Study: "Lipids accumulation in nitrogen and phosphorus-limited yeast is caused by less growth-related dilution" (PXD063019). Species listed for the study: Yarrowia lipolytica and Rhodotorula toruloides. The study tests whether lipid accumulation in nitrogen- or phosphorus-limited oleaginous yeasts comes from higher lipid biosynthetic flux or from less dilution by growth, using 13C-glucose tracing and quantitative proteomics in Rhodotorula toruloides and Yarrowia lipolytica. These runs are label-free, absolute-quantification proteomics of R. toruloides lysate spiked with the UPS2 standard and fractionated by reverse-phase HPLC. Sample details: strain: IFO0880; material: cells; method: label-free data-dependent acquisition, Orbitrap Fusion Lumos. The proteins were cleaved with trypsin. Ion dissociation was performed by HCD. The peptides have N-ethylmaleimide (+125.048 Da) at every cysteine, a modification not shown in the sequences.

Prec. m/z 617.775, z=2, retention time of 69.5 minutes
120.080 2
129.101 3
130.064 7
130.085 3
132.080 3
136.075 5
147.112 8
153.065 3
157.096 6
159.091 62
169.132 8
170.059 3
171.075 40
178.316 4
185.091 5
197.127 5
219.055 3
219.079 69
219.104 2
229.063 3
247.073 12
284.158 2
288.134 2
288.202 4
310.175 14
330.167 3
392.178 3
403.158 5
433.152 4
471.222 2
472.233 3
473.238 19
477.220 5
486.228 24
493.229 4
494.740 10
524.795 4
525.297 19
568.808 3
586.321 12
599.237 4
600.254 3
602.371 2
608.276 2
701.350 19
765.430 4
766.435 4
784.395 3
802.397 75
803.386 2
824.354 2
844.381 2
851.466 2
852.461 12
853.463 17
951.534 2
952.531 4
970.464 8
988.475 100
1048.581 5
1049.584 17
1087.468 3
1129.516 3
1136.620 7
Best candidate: DMWTDIYYK [high]
Modified residues: none | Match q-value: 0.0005 | Precursor neutral mass: 1233.535 Da | Stretches of unproven order: D1-M2
Matched peaks:
120.080 2 ?
129.101 3 y(1)-H2O
130.064 7 ?
130.085 3 y(1)-NH3
132.080 3 ?
136.075 5 Y immonium
147.112 8 y(1)
153.065 3 ?
157.096 6 ?
159.091 62 W immonium
169.132 8 ?
170.059 3 ?
171.075 40 ?
178.316 4 ?
185.091 5 ?
197.127 5 ?
219.055 3 ?
219.079 69 a(2)
219.104 2 ?
229.063 3 b(2)-H2O
247.073 12 b(2)
284.158 2 ?
288.134 2 int. WT
288.202 4 ?
310.175 14 y(2)
330.167 3 int. TDI
392.178 3 int. DIY
403.158 5 int. WTD
433.152 4 b(3)
471.222 2 ?
472.233 3 ?
473.238 19 y(3)
477.220 5 ?
486.228 24 y(7)-NH3²⁺
493.229 4 int. TDIY
494.740 10 y(7)²⁺
524.795 4 ?
525.297 19 ?
568.808 3 ?
586.321 12 y(4)
599.237 4 ?
600.254 3 ?
602.371 2 ?
608.276 2 ?
701.350 19 y(5)
765.430 4 ?
766.435 4 ?
784.395 3 ?
802.397 75 y(6)
803.386 2 ?
824.354 2 ?
844.381 2 ?
851.466 2 ?
852.461 12 ?
853.463 17 ?
951.534 2 ?
952.531 4 ?
970.464 8 y(7)-H2O
988.475 100 y(7)
1048.581 5 ?
1049.584 17 ?
1087.468 3 ?
1129.516 3 ?
1136.620 7 ?